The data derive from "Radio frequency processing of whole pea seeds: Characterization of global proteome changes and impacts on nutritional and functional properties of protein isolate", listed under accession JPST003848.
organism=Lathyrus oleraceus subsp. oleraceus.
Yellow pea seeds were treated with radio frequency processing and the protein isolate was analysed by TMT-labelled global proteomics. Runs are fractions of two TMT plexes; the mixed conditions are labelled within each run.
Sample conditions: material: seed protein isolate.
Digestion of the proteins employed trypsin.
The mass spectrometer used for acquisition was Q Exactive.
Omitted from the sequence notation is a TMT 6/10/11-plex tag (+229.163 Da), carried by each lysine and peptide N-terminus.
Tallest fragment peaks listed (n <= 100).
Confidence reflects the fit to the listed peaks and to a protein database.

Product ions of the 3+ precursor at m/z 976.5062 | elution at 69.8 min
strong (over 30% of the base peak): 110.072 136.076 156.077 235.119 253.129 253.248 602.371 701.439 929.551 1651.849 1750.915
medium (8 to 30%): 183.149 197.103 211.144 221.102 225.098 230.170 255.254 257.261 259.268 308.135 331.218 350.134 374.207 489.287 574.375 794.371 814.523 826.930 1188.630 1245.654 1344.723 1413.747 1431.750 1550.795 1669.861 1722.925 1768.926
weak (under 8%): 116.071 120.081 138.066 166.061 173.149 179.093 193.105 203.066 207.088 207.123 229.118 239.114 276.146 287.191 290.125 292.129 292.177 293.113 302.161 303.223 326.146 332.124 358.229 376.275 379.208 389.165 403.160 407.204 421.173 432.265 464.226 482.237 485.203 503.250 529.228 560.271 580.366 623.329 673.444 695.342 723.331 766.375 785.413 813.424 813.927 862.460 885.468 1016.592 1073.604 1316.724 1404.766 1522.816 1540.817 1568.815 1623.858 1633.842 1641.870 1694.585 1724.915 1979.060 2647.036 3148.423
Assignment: TTGIVLDSGDGVSHTVPIYEGYALPH, 0.99
Mods: only the fixed ones | Precursor neutral mass: 2926.497 Da | Residues whose order the peaks leave open: P17-I18, Y19-L24
What each peak is:
110.072: immonium H
136.076: immonium Y
138.066: y(1)-H2O
156.077: y(1)
183.149: int PI-CO
197.103: int SH-CO
203.066: int DS
207.088: int SH-H2O
211.144: int PI
221.102: int HT-H2O
225.098: int SH
229.118: int LD
230.170: tag ion
235.119: y(2)-H2O
239.114: int HT
253.129: y(2)
292.129: int GYA
293.113: int YE
303.223: a(1)
308.135: int SHT-H2O
326.146: int SHT
331.218: b(1)
332.124: int YEG-H2O
350.134: int YEG
374.207: int PIY
421.173: int EGYA
432.265: b(2)
489.287: b(3)
503.250: int PIYE
560.271: int PIYEG
574.375: a(4)
602.371: b(4)
673.444: a(5)
701.439: b(5)
723.331: int PIYEGY
814.523: b(6)
929.551: b(7)
1016.592: b(8)
1073.604: b(9)
1188.630: b(10)
1245.654: b(11)
1316.724: a(12)
1344.723: b(12)
1413.747: b(13)-H2O
1431.750: b(13)
1540.817: a(14)
1550.795: b(14)-H2O
1568.815: b(14)
1641.870: a(15)
1651.849: b(15)-H2O
1669.861: b(15)
1750.915: b(16)-H2O
1768.926: b(16)
1979.060: b(18)